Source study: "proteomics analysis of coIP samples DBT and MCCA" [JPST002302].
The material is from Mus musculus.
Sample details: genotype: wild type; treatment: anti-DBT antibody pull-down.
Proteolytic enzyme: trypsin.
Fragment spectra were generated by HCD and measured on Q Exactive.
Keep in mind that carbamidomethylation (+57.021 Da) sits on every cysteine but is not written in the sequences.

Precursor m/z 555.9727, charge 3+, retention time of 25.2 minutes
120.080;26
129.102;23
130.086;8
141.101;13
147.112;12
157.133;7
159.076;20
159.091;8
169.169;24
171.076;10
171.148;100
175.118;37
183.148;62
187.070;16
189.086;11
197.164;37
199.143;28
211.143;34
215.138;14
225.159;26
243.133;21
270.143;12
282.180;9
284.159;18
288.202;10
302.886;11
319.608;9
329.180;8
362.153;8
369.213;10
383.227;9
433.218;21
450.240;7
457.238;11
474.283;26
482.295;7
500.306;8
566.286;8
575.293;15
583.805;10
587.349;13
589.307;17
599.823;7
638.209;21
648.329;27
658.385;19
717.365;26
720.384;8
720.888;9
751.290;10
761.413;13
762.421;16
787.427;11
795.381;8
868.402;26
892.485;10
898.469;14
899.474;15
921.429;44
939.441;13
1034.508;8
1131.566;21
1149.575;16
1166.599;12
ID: VVSTLPITHQDWLR at M+1 (confidence 50%)
Peak labels: 159.091 W immonium; 171.148 a2; 175.118 y1; 199.143 b2; 288.202 y2; 369.213 b4-18; 474.283 y3; 482.295 b5-18; 500.306 b5; 589.307 y4; 717.365 y5